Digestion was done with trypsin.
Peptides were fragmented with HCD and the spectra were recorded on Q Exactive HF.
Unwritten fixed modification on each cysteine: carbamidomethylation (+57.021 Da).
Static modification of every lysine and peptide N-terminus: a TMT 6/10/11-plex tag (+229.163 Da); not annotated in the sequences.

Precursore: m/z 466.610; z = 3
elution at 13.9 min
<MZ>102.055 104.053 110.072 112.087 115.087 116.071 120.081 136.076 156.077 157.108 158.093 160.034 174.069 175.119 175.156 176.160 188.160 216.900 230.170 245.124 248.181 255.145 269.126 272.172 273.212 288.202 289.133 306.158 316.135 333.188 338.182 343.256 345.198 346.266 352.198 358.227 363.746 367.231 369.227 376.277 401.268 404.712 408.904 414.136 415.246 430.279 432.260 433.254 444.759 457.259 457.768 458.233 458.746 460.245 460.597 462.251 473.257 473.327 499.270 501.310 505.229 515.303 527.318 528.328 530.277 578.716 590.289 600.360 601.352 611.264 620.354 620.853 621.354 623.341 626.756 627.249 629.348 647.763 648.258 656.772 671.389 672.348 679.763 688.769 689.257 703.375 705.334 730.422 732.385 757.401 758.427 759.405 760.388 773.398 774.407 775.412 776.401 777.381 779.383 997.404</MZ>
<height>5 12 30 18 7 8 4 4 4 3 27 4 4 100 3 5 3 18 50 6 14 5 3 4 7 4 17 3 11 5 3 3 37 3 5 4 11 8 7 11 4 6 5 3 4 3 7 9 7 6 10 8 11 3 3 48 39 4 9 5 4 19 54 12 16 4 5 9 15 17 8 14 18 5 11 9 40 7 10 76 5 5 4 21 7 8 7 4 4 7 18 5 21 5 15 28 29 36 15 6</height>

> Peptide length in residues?
8 residues in total.

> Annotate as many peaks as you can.
102.055 → imm E
112.087 → imm R-NH3
157.108 → y1-H2O
158.093 → y1-NH3
175.119 → y1
230.170 → intact tag
255.145 → y2-NH3
272.172 → y2
345.198 → b1
352.198 → y3-NH3
363.746 → y4^2
369.227 → y3
515.303 → b5^2
527.318 → y7^2
672.348 → b4

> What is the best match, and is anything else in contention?
DPTEKPPR (0.98)